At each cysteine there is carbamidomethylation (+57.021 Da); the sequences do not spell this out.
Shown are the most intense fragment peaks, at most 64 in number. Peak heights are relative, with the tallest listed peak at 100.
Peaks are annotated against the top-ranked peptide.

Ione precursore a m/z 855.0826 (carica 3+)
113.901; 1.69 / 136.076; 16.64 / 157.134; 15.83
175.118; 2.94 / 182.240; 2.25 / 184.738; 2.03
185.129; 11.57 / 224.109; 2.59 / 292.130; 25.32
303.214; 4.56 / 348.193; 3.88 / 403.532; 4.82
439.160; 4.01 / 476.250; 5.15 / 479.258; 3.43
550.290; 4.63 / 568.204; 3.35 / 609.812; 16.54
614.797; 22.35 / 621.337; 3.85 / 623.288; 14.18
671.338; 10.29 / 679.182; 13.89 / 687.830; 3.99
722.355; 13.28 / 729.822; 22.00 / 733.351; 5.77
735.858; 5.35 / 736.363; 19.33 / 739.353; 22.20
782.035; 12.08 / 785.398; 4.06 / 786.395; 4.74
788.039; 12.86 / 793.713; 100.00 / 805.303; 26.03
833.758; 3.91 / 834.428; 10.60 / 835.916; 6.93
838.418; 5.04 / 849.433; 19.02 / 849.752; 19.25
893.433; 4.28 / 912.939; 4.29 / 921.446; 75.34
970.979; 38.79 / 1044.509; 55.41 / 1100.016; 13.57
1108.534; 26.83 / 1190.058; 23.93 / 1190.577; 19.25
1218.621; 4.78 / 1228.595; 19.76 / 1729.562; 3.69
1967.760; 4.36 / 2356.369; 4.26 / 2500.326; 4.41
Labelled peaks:
| m/z | ion |
|---|---|
| 136.076 | imm Y |
| 157.134 | a2 |
| 175.118 | y1 |
| 185.129 | b2 |
| 292.130 | internal-YQ |
| 303.214 | y2 |
| 348.193 | b3 |
| 476.250 | b4 |
| 614.797 | y10++ |
| 623.288 | b5 |
| 671.338 | y11++ |
| 722.355 | b6 |
| 735.858 | y12++ |
| 739.353 | y19+++ |
| 785.398 | y13++ |
| 793.713 | y20+++ |
| 833.758 | prec-CH4SO+++ |
| 835.916 | y14++ |
| 893.433 | b8 |
| 912.939 | y16-NH3++ |
| 921.446 | y16++ |
| 970.979 | y17++ |
| 1044.509 | y18++ |
| 1100.016 | y19-NH3++ |
| 1108.534 | y19++ |
| 1190.058 | y20++ |
| 1228.595 | y10 |
ID: AIYQM[Oxidation]VGNTVELPEEENTPEKR
Estimated confidence: confident
Mods: oxidation on M5; Elemental formula: C109H175N29O40S; Calculated mass: 2562.2272 Da; Explained intensity: 68%; Backbone bonds with an ion: 12 of 21; Protein: Neuronal calcium sensor 1 (NCS1, P62166); Residues: 127-148; Species: Homo sapiens; Neutral mass: 2562.226 Da; Residues whose order the peaks leave open: A1-I2, G7-N8, P13-E20

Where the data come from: In terms of species, the sample is from Homo sapiens. Fragmentation mode: HCD.